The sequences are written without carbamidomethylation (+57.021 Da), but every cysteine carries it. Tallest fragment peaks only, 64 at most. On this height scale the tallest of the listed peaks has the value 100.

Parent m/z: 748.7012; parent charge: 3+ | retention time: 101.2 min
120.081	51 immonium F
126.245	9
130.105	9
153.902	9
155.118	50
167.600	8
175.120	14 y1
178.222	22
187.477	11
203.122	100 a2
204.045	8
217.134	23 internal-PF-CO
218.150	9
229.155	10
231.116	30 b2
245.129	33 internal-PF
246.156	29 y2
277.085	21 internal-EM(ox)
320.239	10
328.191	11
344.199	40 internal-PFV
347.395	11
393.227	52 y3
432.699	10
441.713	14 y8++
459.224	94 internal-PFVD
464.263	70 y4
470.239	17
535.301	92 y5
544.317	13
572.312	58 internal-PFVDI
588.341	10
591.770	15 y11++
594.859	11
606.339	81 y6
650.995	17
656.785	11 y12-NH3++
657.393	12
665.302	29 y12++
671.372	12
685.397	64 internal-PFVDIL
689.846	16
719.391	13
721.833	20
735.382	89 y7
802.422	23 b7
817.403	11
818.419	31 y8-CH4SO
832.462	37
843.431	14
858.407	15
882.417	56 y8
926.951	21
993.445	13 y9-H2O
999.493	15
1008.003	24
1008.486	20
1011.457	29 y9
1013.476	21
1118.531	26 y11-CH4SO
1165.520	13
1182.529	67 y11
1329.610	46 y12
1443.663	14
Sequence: VMPFVDILFGNEM(ox)EAAAFAR (firm, 99%)
Modifications: oxidation on M13
Error: +2.8 ppm
Matched intensity: 71%
Backbone bonds with an ion: 13 of 19
Neutral mass: 2243.082 Da
Residues whose order the peaks leave open: V1-M2, P3-I7, G10-N11

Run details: Proteolysis was carried out with trypsin. Tandem mass spectra were obtained on Orbitrap Fusion Lumos by means of HCD fragmentation.